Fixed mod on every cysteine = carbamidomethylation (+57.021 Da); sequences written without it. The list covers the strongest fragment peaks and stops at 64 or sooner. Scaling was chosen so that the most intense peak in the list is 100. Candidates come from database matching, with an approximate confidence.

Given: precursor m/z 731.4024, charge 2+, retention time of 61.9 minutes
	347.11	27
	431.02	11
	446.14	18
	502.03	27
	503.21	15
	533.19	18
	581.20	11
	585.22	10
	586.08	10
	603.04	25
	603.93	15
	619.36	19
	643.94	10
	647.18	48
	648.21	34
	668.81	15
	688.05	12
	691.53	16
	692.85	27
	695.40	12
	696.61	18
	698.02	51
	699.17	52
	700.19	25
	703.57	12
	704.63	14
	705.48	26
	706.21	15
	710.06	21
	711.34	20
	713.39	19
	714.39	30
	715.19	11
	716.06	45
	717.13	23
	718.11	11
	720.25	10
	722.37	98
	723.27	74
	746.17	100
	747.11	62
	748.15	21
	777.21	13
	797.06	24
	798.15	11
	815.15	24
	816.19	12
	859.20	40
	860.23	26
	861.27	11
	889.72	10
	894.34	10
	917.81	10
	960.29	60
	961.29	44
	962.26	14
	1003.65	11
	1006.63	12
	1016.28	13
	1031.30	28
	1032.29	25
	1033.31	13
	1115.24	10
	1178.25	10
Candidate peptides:
  GPEFATIVNSVTVK, confident, 99%
PTMs: none
Monoisotopic mass: 1460.7875 Da
Intensity explained: 52%
Bonds covered: 9 of 13
Neutral mass: 1460.790 Da
Explained peaks:
	347.11	27 = y3
	431.02	11 = b4
	446.14	18 = y4
	502.03	27 = b5
	503.21	15 = none
	533.19	18 = y5
	581.20	11 = none
	585.22	10 = none
	586.08	10 = none
	603.04	25 = b6
	603.93	15 = none
	619.36	19 = none
	643.94	10 = none
	647.18	48 = y6
	648.21	34 = none
	668.81	15 = none
	688.05	12 = none
	691.53	16 = none
	692.85	27 = none
	695.40	12 = none
	696.61	18 = none
	698.02	51 = b7-H2O
	699.17	52 = none
	700.19	25 = none
	703.57	12 = none
	704.63	14 = none
	705.48	26 = none
	706.21	15 = none
	710.06	21 = none
	711.34	20 = none
	713.39	19 = none
	714.39	30 = none
	715.19	11 = none
	716.06	45 = b7
	717.13	23 = b7 M+1
	718.11	11 = none
	720.25	10 = none
	722.37	98 = prec-H2O 2+
	723.27	74 = none
	746.17	100 = y7
	747.11	62 = y7 M+1
	748.15	21 = none
	777.21	13 = none
	797.06	24 = none
	798.15	11 = none
	815.15	24 = b8
	816.19	12 = b8 M+1
	859.20	40 = y8
	860.23	26 = y8 M+1
	861.27	11 = none
	889.72	10 = none
	894.34	10 = none
	917.81	10 = none
	960.29	60 = y9
	961.29	44 = y9 M+1
	962.26	14 = none
	1003.65	11 = none
	1006.63	12 = none
	1016.28	13 = b10
	1031.30	28 = y10
	1032.29	25 = none
	1033.31	13 = none
	1115.24	10 = b11
	1178.25	10 = y11

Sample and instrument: Proteins were subjected to digestion with trypsin. Fragmentation | CID. Fragments were measured at unit resolution, so match them within 0.5 m/z.